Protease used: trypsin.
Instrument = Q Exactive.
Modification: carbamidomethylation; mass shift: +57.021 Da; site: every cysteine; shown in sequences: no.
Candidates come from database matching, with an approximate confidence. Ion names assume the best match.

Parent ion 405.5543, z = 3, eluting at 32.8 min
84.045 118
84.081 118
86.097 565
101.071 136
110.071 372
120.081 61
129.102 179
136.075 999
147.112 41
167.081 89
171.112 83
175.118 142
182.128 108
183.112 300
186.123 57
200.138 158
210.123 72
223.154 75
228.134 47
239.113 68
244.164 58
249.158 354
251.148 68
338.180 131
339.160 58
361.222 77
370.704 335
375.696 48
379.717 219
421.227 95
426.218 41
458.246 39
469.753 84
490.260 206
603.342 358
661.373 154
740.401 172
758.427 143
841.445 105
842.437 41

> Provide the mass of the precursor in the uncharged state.
The neutral mass is 1213.641 Da, from (m/z − 1.00728) × 3.

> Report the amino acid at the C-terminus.
That is arginine (R).

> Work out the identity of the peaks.
y1+ 175.118, y3+ 361.222, y4+ 490.260, y5+ 603.342, y6+ 740.401, y6++ 370.704, y7+ 841.445, y7++ 421.227, y8++ 469.753, a2+ 249.158, int. HL-CO 223.154, int. TH 239.113, int. HL 251.148, Imm-E-H2O 84.045, Imm-L/I 86.097, Imm-H 110.071, Imm-Y 136.075

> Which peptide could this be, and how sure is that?
#1 LYPTHLESVR, probability 99%

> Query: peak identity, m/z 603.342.
m/z 603.342 is y5+: the last 5 residues (LESVR), charge 1+.

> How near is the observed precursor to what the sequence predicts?
m/z (calc) = 405.5558; error = -3.7 ppm.

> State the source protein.
Putative Hydrolase with N-terminal DNA-binding domain (NITMOv2_4601, A0A0K2GJ50), residues 236 to 245.

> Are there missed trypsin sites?
No missed cleavages.